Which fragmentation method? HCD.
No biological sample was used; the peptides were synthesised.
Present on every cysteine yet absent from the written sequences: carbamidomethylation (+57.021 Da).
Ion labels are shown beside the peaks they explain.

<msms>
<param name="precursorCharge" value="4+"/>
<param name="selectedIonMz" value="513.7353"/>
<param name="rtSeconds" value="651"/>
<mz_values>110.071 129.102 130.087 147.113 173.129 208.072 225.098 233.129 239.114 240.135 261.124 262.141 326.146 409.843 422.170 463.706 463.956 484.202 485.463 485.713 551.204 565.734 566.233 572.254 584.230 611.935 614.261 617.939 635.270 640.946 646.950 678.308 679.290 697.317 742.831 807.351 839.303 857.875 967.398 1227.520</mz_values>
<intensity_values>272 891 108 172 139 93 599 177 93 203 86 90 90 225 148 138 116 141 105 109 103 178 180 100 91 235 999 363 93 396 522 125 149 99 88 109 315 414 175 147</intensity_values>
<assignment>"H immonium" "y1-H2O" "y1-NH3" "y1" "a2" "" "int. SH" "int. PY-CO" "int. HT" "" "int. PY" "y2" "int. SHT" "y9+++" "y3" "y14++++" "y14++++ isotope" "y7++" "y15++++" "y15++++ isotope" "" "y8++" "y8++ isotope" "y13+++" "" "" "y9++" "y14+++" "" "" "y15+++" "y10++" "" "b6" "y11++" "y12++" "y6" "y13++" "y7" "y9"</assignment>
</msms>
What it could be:
1) ISHTEEKPYKCQECDK: 99%
Mods: only the fixed ones
Calculated mass: 2050.9088 Da
Share of listed intensity explained: 85%
Observed mass: 2050.912 Da